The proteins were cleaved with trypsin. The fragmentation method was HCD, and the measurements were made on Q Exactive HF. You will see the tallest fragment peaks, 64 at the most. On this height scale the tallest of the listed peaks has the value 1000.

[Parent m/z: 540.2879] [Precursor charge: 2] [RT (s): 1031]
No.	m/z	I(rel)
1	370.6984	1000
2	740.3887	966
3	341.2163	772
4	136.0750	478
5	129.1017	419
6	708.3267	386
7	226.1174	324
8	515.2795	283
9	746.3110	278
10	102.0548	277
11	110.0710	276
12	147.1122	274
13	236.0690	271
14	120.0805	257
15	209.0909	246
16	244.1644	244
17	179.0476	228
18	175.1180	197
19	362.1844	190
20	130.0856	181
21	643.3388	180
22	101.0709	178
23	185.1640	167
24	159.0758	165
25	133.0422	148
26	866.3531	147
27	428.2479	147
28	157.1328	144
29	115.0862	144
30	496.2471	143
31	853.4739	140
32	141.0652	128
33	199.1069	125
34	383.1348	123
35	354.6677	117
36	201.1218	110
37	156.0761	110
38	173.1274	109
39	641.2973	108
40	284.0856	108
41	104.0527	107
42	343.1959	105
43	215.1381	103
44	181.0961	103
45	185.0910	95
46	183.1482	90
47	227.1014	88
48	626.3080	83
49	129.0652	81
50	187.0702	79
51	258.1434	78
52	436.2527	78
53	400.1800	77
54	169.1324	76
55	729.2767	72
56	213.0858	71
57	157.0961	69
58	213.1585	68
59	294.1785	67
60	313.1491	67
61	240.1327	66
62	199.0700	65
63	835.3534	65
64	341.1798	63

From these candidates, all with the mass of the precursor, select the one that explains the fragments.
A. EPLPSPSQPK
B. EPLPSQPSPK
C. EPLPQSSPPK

Answer C: EPLPQSSPPK. Counting the matched b and y ions gives 7 for A, 8 for B and 11 for C.

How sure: 99%
Labelled peaks: 101.0709 Imm-Q | 102.0548 a1 | 129.1017 y1-18 | 130.0856 y1-17 | 147.1122 y1 | 157.0961 int(SP-28) | 185.0910 int(SP) | 199.1069 a2 | 209.0909 b2-18 | 226.1174 int(PQ) | 227.1014 b2 | 244.1644 y2 | 258.1434 y5^2 | 313.1491 int(PQS) | 341.2163 y3 | 362.1844 y7-17^2 | 370.6984 y7^2 | 400.1800 int(PQSS) | 428.2479 y4 | 436.2527 int(PLPQ) | 515.2795 y5 | 626.3080 y6-17 | 643.3388 y6 | 740.3887 y7 | 853.4739 y8